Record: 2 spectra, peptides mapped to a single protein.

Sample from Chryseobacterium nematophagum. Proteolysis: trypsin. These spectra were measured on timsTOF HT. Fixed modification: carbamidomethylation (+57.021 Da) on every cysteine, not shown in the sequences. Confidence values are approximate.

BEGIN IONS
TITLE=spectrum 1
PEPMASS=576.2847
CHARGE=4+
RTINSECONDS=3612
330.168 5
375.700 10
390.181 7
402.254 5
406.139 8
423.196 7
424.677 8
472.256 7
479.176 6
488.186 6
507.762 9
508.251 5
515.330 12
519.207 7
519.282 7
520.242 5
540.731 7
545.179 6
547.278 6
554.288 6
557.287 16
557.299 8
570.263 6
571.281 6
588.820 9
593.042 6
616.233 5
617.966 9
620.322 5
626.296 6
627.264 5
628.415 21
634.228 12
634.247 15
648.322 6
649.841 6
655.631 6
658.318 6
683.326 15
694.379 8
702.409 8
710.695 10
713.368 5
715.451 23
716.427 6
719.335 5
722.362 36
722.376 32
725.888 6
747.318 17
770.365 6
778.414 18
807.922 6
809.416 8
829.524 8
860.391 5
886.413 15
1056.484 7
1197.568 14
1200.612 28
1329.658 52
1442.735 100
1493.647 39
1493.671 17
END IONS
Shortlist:
1. M(ox)EELDLILESVKHDMDAAVK, 0.90
Annotation: 886.413 y8; 507.762 y9^2; 557.287 y10^2; 1200.612 y11; 1329.658 y12; 1442.735 y13; 778.414 y14^2; 519.282 y14^3; 519.207 b4; 634.247 b5; 747.318 b6; 860.391 b7; 719.335 b19^3; 713.368 y13-NH3^2; 616.233 b5-H2O; 683.326 b6-CH4SO; 330.168 internal LES

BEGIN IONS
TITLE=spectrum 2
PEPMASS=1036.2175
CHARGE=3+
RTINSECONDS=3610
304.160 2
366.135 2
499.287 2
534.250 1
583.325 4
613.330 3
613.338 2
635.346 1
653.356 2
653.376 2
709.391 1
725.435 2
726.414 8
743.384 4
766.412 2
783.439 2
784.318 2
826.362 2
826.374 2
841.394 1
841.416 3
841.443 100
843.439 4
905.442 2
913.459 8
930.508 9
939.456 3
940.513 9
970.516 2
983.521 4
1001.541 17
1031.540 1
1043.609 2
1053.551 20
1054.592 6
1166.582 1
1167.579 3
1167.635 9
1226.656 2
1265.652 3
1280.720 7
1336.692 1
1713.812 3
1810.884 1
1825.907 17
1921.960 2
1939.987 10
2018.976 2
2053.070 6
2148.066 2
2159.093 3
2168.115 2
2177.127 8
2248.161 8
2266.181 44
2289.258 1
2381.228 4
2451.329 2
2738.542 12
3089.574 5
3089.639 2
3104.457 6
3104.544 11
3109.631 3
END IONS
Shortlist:
1. AIINSNLGFAPSNNGENIILNVPPLTEER, 0.99
Annotation: 304.160 y2; 534.250 y4; 841.443 y7; 940.513 y8; 1167.635 y10; 1280.720 y11; 1053.551 y19^2; 2177.127 y20; 2381.228 y22; 499.287 b5; 613.330 b6; 726.414 b7; 783.439 b8; 930.508 b9; 1001.541 b10; 1713.812 b17; 1939.987 b19; 2053.070 b20; 2266.181 b22; 2159.093 y20-H2O; 709.391 b7-NH3; 766.412 b8-NH3; 983.521 b10-H2O; 2248.161 b22-H2O

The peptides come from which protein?
Ribosome-recycling factor (frr, A0A3M7TGY0).

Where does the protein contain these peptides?
MEELDLILESVKHDMDAAVK (1-20), AIINSNLGFAPSNNGENIILNVPPLTEER (83-111).

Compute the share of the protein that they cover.
Covered residues: 49/184 (27%).